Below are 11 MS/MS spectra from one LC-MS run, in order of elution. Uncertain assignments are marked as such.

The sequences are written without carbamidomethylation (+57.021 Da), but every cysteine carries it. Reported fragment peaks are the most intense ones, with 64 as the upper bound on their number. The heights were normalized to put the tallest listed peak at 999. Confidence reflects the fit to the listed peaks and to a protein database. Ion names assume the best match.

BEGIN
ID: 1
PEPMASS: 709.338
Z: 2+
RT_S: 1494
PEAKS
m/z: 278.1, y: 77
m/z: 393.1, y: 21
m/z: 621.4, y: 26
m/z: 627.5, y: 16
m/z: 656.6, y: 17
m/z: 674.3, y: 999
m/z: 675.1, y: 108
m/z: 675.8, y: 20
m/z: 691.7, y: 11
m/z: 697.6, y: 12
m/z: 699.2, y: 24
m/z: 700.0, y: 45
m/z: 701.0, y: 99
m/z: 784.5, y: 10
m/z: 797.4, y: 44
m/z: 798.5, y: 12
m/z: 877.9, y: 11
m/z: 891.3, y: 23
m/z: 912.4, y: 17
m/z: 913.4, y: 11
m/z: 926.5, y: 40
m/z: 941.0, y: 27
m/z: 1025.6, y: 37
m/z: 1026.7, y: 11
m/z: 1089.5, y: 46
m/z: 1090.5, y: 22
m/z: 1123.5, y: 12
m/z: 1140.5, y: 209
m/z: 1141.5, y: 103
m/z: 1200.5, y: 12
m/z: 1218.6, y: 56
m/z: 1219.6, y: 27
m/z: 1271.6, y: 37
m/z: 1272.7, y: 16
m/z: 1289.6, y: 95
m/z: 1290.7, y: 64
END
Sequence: no reliable match

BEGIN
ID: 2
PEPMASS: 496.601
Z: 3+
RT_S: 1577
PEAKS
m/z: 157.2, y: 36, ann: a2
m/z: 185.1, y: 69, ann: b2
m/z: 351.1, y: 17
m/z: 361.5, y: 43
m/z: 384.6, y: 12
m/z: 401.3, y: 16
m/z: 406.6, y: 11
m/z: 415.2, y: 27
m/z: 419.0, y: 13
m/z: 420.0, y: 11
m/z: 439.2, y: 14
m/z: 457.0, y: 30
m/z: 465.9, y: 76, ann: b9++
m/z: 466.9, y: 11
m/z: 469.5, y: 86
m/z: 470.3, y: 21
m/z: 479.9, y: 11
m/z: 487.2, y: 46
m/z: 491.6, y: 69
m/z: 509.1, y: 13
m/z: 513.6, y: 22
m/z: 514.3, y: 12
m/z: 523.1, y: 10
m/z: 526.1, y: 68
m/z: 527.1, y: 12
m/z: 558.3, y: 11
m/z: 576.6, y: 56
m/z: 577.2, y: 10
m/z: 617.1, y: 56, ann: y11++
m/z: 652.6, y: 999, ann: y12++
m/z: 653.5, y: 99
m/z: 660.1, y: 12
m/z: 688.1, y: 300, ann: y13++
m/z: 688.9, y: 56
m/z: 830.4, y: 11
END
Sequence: LAAMNADKDLNALK
Match confidence: 0.90
Modifications: none | Backbone bonds with an ion: 4 of 13

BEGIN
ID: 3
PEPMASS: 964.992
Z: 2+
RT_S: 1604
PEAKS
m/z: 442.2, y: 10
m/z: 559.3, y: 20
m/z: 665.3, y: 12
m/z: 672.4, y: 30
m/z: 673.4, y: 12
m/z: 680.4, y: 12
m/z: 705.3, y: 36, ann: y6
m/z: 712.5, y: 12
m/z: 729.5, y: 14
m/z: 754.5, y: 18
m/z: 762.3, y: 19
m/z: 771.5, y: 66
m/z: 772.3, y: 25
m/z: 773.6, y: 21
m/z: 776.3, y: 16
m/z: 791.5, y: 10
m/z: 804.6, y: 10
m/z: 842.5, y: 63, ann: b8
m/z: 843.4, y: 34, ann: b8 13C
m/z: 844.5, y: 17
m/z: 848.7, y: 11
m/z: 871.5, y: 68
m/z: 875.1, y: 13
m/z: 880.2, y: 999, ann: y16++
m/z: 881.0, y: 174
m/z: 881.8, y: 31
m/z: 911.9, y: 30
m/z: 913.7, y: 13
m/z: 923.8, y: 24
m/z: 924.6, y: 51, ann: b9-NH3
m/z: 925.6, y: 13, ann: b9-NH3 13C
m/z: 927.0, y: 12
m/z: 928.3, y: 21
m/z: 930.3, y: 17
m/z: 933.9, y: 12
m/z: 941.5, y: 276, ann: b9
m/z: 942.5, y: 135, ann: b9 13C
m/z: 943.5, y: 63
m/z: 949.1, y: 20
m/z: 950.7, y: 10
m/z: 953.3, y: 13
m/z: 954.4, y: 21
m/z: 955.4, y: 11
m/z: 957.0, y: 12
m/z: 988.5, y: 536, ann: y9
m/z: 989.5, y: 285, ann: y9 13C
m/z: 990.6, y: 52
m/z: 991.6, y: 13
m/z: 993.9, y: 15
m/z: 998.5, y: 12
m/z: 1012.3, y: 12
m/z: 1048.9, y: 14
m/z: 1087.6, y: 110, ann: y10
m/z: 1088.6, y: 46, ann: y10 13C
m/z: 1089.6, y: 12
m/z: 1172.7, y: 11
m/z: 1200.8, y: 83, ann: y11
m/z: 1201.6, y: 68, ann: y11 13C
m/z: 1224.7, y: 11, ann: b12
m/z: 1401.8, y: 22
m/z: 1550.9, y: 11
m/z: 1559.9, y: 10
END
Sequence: AVPNM[Oxidation]TVLVPADATETQR
Match confidence: 0.90
Modifications: oxidation on M5 | Backbone bonds with an ion: 5 of 17

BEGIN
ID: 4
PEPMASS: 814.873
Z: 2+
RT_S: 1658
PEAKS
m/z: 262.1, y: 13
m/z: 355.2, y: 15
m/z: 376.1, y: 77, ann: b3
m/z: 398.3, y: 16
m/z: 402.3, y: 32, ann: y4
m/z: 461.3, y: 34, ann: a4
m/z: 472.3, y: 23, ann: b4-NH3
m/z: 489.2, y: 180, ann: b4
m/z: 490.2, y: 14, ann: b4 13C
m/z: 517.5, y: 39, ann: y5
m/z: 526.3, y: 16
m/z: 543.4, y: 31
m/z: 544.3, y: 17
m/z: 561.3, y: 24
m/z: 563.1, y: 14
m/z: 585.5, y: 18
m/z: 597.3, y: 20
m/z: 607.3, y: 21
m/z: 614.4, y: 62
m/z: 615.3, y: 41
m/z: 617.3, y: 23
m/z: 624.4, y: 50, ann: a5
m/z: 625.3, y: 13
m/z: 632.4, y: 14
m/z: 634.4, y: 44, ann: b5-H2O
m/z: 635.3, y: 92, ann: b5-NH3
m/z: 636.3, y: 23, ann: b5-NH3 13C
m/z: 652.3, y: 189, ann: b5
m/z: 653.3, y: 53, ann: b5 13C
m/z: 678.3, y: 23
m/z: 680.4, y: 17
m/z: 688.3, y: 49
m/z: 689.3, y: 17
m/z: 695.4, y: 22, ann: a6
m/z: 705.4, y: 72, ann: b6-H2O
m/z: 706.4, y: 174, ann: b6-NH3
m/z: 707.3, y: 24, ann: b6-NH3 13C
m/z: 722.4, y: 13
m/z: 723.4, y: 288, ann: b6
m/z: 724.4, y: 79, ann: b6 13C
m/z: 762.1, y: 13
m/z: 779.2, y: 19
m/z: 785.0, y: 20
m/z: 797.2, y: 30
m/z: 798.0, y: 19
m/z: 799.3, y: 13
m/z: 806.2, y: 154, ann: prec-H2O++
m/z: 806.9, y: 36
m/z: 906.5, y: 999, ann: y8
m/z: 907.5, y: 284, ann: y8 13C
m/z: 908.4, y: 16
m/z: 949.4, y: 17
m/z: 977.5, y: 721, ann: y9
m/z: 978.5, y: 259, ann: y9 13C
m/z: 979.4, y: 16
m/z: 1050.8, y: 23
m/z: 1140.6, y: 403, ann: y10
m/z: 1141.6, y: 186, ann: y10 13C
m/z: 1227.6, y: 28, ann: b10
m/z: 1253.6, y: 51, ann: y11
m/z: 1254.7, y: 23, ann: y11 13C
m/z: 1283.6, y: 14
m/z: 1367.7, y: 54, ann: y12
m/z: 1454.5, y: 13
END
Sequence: CTNLYAPEYDGGIR
Match confidence: 0.99
Modifications: only the fixed ones | Backbone bonds with an ion: 7 of 13

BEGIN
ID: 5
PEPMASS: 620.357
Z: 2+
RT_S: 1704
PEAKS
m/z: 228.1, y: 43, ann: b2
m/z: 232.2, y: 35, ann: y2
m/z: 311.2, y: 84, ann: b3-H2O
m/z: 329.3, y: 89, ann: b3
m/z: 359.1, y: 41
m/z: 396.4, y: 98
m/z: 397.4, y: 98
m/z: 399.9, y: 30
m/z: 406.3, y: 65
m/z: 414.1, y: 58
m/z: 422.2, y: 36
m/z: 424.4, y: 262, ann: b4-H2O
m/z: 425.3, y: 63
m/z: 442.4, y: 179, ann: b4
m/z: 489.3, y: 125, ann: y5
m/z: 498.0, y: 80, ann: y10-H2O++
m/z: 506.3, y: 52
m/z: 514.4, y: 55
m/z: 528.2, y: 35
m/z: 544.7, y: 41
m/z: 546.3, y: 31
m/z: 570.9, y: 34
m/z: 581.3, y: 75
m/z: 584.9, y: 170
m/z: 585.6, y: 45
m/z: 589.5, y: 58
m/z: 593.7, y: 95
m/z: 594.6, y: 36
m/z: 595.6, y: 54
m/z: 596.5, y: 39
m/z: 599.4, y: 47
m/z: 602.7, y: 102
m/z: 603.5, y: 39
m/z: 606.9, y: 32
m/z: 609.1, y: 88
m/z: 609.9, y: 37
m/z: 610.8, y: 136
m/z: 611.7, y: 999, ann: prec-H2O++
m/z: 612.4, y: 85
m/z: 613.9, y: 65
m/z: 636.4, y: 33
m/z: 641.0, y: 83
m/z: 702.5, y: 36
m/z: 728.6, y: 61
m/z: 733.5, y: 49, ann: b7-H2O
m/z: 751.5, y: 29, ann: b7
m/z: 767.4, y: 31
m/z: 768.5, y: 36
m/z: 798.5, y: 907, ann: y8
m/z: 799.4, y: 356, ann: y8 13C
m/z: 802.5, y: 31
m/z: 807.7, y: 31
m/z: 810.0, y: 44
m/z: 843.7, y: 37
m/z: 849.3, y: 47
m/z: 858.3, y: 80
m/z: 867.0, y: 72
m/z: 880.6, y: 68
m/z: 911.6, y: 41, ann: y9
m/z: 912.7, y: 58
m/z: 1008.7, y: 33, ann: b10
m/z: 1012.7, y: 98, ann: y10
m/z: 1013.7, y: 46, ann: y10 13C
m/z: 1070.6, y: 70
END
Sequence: LNTLPIVAADGR
Match confidence: 0.90
Modifications: none | Backbone bonds with an ion: 5 of 11

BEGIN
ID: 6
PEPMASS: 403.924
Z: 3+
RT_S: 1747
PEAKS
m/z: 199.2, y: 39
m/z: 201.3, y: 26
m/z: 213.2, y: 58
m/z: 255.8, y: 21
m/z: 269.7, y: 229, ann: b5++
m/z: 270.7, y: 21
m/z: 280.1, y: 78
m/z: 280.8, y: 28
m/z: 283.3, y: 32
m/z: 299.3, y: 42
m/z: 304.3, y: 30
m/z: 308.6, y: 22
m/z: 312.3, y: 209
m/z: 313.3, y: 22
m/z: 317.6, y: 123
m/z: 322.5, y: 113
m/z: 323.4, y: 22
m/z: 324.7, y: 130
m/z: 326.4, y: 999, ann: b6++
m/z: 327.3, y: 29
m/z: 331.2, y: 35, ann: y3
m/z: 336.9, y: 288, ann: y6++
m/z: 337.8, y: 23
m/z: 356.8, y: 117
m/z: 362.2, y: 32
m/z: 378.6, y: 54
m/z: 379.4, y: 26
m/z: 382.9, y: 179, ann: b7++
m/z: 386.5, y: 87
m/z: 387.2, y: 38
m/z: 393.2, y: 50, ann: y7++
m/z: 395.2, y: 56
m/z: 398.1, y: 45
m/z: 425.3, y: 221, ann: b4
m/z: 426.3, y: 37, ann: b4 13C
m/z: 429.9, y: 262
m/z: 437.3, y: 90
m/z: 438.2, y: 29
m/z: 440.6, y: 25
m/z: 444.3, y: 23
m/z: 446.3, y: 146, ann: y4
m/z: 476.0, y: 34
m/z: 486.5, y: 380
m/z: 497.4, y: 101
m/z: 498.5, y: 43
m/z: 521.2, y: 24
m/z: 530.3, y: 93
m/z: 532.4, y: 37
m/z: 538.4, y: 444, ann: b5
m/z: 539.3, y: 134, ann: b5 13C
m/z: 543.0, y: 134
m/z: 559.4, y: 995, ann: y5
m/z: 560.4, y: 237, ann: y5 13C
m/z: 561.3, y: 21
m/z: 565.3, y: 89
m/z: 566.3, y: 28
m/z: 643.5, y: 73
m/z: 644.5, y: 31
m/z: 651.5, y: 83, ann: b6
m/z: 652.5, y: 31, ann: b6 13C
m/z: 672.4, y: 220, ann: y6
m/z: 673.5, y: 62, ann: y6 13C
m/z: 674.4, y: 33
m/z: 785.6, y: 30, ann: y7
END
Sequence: KAPQLILDAIK
Match confidence: 0.99
Modifications: none | Backbone bonds with an ion: 5 of 10

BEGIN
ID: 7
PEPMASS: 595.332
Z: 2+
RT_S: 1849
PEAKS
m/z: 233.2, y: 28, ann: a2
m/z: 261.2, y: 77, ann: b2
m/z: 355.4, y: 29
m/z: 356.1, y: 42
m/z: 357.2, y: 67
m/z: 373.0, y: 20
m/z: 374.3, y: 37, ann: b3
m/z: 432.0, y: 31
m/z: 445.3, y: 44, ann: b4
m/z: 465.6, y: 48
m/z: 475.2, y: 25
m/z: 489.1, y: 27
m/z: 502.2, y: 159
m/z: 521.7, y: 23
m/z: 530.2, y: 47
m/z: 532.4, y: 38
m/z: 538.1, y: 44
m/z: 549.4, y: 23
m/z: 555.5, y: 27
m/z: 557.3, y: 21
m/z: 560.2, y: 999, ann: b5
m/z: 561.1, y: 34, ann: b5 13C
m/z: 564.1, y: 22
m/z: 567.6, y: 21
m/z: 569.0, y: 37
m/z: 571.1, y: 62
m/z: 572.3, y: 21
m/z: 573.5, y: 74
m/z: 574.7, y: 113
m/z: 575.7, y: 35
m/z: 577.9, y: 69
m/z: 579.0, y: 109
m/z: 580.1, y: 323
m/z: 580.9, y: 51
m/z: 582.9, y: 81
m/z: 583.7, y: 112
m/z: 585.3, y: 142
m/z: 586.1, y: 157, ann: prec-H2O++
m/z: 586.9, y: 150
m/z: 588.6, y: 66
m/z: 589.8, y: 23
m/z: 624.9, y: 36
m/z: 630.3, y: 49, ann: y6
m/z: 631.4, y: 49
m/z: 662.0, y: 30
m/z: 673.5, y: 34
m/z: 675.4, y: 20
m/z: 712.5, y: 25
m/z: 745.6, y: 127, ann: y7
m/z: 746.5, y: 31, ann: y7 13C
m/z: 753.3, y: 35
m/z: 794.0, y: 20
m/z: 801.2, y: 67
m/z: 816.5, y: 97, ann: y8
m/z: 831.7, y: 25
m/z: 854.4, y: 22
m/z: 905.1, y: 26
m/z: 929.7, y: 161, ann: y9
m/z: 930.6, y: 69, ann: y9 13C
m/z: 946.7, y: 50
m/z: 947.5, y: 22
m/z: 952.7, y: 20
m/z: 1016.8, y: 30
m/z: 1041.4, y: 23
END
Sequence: IFLADGDALVR
Match confidence: 0.99
Modifications: none | Backbone bonds with an ion: 4 of 10

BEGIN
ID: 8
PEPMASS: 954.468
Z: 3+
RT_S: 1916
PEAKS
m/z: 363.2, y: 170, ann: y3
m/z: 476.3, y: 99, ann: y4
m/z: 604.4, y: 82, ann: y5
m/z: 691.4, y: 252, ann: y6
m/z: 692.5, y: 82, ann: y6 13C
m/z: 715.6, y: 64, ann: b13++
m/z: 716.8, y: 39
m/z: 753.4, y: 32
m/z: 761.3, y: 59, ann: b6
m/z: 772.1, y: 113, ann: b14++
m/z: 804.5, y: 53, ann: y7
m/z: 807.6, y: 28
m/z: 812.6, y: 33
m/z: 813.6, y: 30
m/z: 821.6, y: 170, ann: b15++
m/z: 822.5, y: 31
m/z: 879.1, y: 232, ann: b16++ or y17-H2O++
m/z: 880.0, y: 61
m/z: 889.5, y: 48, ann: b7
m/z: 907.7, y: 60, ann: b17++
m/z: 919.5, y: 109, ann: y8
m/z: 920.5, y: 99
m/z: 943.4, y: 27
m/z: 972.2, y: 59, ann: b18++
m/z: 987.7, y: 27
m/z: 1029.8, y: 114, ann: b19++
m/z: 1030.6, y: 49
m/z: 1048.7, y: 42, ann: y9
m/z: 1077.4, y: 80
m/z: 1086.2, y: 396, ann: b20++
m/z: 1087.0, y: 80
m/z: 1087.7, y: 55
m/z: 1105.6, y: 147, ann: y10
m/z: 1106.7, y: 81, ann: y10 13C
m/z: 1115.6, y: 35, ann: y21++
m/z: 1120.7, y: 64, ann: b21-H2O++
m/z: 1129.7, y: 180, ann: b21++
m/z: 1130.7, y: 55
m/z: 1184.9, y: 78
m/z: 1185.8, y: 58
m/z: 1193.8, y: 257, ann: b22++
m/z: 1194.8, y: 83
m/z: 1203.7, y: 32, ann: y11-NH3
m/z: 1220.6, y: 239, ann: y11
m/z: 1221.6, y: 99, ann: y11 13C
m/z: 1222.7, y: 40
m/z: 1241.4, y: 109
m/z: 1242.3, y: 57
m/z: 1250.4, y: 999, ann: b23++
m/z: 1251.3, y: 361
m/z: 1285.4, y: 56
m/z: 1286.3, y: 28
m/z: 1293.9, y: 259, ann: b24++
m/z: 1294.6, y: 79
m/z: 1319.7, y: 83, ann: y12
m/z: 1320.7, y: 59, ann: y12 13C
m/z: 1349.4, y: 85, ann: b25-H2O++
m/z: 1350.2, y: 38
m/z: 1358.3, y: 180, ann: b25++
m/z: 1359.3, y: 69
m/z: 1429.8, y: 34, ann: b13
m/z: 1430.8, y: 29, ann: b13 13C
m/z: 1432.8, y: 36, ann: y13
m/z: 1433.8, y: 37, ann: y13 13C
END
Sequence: CMNLLEKPTEGGVLVDGEDISQISEK
Match confidence: 0.99
Modifications: only the fixed ones | Backbone bonds with an ion: 16 of 25 | Source protein: ABC transporter (B2M23_12510, A0AAC9QV92) | Protein positions: 61-86 | Protein's organism: Eubacterium limosum

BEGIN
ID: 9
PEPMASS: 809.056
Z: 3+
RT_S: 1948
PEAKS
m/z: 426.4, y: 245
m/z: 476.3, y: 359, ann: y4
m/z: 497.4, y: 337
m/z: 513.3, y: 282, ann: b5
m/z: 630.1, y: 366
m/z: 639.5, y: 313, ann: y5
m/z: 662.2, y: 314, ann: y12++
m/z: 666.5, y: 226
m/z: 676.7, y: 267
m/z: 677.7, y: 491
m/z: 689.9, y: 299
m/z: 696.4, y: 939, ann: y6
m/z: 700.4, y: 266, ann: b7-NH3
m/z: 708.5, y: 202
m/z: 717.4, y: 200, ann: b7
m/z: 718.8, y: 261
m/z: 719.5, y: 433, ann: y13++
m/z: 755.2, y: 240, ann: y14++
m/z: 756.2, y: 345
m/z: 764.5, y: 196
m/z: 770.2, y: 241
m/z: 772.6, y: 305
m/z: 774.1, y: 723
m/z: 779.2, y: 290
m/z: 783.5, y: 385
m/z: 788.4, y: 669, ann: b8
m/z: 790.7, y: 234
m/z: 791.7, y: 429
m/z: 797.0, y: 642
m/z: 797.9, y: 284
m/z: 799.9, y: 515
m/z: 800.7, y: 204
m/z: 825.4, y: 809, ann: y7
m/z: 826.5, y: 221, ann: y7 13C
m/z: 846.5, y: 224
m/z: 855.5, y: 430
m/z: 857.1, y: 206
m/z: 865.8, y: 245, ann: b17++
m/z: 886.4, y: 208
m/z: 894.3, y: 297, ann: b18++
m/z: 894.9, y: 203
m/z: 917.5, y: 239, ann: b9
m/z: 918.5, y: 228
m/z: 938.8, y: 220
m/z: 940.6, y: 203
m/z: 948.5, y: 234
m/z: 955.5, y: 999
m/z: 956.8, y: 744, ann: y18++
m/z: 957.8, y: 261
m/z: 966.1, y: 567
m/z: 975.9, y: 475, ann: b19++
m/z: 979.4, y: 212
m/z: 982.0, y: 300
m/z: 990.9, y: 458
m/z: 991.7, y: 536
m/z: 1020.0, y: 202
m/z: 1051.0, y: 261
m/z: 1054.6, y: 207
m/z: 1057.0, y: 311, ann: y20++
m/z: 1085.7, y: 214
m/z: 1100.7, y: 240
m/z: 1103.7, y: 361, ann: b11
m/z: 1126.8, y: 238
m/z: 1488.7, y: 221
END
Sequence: LAQSIGFAEADPTADIEGYDVSR
Match confidence: 0.99
Modifications: none | Backbone bonds with an ion: 11 of 22

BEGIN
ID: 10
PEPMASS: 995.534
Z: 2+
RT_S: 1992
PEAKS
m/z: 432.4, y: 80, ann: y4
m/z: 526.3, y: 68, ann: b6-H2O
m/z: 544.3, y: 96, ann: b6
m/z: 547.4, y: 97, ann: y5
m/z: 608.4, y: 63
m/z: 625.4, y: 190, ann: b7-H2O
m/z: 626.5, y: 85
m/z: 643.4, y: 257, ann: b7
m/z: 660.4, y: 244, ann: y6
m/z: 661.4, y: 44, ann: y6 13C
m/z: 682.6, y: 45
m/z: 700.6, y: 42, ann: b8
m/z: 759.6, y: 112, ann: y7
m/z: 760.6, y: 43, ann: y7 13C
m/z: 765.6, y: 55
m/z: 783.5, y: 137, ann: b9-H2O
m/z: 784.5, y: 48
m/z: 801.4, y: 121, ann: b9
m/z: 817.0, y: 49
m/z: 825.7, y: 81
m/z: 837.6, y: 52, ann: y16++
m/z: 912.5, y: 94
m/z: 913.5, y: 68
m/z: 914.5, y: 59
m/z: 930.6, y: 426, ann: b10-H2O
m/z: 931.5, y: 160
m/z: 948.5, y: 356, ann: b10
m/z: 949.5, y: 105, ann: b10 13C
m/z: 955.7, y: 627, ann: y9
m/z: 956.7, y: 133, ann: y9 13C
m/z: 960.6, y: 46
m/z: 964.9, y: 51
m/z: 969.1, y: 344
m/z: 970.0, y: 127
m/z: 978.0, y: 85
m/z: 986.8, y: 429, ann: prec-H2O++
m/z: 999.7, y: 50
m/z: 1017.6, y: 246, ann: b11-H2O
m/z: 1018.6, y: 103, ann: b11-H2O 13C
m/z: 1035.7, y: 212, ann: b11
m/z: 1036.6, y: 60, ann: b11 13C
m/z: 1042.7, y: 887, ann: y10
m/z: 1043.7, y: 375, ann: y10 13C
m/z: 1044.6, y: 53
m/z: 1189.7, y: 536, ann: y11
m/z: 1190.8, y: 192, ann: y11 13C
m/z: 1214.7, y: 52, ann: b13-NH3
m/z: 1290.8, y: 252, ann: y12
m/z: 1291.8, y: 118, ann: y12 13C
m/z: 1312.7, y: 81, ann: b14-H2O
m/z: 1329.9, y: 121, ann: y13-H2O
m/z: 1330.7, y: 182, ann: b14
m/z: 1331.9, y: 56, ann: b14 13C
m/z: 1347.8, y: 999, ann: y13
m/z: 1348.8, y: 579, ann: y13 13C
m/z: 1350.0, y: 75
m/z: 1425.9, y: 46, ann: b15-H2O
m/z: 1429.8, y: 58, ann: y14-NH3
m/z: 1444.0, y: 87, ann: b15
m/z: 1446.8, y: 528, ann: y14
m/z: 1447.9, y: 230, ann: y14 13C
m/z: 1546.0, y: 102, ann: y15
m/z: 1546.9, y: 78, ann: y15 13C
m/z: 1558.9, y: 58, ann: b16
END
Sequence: GSATQVVGTFSPVVLDTGVR
Match confidence: 0.99
Modifications: none | Backbone bonds with an ion: 12 of 19

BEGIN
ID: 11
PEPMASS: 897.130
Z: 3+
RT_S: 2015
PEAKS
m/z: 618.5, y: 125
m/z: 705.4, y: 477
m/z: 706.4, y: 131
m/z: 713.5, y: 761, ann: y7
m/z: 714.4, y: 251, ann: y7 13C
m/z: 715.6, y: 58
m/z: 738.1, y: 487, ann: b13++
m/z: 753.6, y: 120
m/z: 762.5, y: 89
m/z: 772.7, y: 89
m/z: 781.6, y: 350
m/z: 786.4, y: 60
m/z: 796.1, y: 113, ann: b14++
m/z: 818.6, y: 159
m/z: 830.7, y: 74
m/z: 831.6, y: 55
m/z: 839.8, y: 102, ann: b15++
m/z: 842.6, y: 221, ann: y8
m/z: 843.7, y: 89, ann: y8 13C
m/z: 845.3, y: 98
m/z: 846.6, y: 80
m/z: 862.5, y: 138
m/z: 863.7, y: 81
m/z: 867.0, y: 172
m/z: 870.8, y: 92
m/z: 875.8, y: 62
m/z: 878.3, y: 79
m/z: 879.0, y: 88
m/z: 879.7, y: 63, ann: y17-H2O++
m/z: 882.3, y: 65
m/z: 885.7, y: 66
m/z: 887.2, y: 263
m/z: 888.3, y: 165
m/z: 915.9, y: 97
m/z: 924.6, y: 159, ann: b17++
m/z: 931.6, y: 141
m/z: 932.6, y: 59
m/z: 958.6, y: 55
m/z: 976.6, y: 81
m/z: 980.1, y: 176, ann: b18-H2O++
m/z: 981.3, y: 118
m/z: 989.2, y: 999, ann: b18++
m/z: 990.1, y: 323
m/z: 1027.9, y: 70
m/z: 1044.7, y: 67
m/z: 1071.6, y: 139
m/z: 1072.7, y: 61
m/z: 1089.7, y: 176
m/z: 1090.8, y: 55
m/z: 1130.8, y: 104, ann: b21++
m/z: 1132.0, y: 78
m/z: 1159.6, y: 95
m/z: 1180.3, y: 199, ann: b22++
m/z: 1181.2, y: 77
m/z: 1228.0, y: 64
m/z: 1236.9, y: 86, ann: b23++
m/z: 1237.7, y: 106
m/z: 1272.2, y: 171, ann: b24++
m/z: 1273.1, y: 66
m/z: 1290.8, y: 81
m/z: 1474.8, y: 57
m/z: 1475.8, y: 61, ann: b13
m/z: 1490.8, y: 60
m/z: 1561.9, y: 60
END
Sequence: MNDNKPLTLYVVSDSLGEPGEVLAK
Match confidence: 0.90
Modifications: none | Backbone bonds with an ion: 9 of 24

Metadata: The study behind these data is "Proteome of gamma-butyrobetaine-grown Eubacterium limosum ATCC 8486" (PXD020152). The sample material stems from Eubacterium limosum. Proteome of Eubacterium limosum grown on gamma-butyrobetaine to identify enzymes for its demethylation. Four biological replicate cultures were analyzed; comparison to lactate-grown cells comes from earlier datasets. Sample conditions: strain: ATCC 8486; genome: CP019962.1; material: cells; treatment: gamma-butyrobetaine as growth substrate; dose: 50 mM; medium: defined anaerobic low salt medium. Digestion enzyme: trypsin. The instrument used was Orbitrap Fusion. Low-resolution MS/MS; allow 0.5 m/z on fragment masses.